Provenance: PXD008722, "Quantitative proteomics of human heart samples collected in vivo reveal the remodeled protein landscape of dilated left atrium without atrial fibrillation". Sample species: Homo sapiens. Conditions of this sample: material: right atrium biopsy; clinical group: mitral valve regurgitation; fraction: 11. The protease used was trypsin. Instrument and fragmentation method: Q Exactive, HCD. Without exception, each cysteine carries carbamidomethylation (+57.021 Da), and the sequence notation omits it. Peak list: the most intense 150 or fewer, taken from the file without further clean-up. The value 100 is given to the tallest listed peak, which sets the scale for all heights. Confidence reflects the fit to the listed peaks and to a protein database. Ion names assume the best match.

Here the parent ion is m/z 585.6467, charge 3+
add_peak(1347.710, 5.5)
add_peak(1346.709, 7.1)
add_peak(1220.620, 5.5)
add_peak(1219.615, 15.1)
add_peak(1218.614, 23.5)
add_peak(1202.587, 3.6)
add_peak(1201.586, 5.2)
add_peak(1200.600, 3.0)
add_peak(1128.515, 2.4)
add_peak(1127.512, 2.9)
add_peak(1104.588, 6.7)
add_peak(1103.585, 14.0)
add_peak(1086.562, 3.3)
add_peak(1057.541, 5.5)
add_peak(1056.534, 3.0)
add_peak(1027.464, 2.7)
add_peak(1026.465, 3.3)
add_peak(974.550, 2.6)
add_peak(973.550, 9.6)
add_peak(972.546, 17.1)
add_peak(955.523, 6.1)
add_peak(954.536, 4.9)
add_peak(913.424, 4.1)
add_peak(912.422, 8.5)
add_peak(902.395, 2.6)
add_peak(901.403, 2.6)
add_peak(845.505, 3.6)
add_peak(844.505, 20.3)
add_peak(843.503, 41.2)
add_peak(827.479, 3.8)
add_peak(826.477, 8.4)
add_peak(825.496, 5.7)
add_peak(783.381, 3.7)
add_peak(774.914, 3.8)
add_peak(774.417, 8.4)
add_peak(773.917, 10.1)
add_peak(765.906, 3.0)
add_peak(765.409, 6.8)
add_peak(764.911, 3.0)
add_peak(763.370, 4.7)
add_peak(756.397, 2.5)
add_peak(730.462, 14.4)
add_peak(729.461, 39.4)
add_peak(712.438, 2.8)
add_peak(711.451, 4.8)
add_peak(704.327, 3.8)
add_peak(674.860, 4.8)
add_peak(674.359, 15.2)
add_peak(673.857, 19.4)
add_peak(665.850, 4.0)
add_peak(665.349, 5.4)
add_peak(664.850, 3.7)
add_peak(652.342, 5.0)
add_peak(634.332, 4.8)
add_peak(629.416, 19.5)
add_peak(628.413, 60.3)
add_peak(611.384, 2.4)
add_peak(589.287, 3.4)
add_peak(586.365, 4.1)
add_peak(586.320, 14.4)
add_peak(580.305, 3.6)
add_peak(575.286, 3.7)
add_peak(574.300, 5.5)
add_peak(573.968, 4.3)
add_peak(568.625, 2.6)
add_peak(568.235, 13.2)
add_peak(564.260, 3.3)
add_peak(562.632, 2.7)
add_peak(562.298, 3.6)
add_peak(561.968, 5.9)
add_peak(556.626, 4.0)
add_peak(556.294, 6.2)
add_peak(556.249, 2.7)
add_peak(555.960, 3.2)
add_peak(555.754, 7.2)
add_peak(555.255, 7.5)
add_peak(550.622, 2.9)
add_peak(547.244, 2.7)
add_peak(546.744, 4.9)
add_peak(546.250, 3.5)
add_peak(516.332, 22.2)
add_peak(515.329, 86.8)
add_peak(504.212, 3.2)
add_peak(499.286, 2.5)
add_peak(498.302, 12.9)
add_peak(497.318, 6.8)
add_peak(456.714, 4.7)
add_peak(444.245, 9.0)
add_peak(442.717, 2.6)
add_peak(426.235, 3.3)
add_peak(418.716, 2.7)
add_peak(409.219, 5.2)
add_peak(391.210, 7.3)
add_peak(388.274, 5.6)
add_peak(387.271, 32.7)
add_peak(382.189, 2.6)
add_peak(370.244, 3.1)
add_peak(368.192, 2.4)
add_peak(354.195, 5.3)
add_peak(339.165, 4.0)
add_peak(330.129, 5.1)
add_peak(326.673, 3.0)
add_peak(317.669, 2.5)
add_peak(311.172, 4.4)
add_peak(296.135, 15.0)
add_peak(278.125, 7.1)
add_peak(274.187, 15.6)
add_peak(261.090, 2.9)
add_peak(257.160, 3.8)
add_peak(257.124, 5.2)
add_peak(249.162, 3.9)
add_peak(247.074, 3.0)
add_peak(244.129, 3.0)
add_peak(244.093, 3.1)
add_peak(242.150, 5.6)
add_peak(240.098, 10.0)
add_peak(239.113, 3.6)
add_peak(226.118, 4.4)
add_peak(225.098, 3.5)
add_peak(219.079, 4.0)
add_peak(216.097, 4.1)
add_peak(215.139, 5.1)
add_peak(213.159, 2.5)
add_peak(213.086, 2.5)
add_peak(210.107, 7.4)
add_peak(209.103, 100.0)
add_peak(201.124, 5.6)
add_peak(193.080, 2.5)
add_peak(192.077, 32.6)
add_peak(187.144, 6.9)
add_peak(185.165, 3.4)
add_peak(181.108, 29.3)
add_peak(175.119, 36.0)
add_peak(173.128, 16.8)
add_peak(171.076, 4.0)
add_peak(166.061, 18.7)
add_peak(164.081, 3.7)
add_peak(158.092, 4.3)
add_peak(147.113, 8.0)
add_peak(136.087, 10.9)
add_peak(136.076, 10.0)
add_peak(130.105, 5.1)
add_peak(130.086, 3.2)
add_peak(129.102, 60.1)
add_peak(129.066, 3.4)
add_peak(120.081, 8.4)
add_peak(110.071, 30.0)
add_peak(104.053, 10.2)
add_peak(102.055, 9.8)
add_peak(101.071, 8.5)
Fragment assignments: 175.119 (y1), 274.187 (y2), 387.271 (y3), 515.329 (y4), 628.413 (y5), 729.461 (y6), 843.503 (y7), 972.546 (y8), 1103.585 (y9), 1218.614 (y10), 1346.709 (y11), 673.857 (y11++), 773.917 (y13++), 561.968 (y14+++), 209.103 (b2), 296.135 (b3), 409.219 (b4), 652.342 (b6), 326.673 (b6++), 783.381 (b7), 912.422 (b8), 456.714 (b8++), 1026.465 (b9), 1127.512 (b10), 564.260 (b10++), 158.092 (y1-NH3), 257.160 (y2-NH3), 370.244 (y3-NH3), 497.318 (y4-H2O), 498.302 (y4-NH3), 611.384 (y5-NH3), 711.451 (y6-H2O), 712.438 (y6-NH3), 825.496 (y7-H2O), 826.477 (y7-NH3), 954.536 (y8-H2O), 955.523 (y8-NH3), 1086.562 (y9-NH3), 1200.600 (y10-H2O), 1201.586 (y10-NH3), 664.850 (y11-H2O++), 665.349 (y11-NH3++), 764.911 (y13-H2O++), 765.409 (y13-NH3++), 278.125 (b3-H2O), 391.210 (b4-H2O), 634.332 (b6-H2O), 317.669 (b6-H2O++), 555.255 (b10-H2O++), 181.108 (a2), 173.128 (SI-CO internal), 185.165 (LV-CO internal), 187.144 (TL-CO internal), 201.124 (SI internal), 213.159 (LV internal), 215.139 (TL internal), 216.097 (NT internal), 219.079 (DM-CO internal), 225.098 (HS internal), 242.150 (LQ internal), 244.093 (EN internal), 244.129 (KD internal), 247.074 (DM internal), 261.090 (ME internal), 444.245 (SIKD internal), 504.212 (KDME internal), 101.071 (immonium Q), 102.055 (immonium E), 104.053 (immonium M), 110.071 (immonium H), 210.107 (b2 13C), 388.274 (y3 13C), 516.332 (y4 13C), 555.754 (b10-H2O++ 13C), 562.298 (y14+++ 13C), 562.632 (y14+++ 13C2), 629.416 (y5 13C), 665.850 (y11-NH3++ 13C), 674.359 (y11++ 13C), 674.860 (y11++ 13C2), 730.462 (y6 13C), 765.906 (y13-NH3++ 13C), 774.417 (y13++ 13C), 774.914 (y13++ 13C2), 827.479 (y7-NH3 13C), 844.505 (y7 13C), 845.505 (y7 13C2), 913.424 (b8 13C), 973.550 (y8 13C), 974.550 (y8 13C2), 1027.464 (b9 13C), 1104.588 (y9 13C), 1128.515 (b10 13C), 1202.587 (y10-NH3 13C), 1219.615 (y10 13C), 1220.620 (y10 13C2), 1347.710 (y11 13C)
Call: AHSIKDMENTLQLVR
Certainty: almost certain, 99%
PTMs: none | Theoretical neutral mass: 1753.9145 Da | Error: +2.1 ppm | Share of listed intensity explained: 76% | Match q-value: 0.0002 | Source protein: ATP-dependent (S)-NAD(P)H-hydrate dehydratase (NAXD, Q8IW45) | Residues: 44-58 | Observed mass: 1753.918 Da | Order not shown by the fragments: none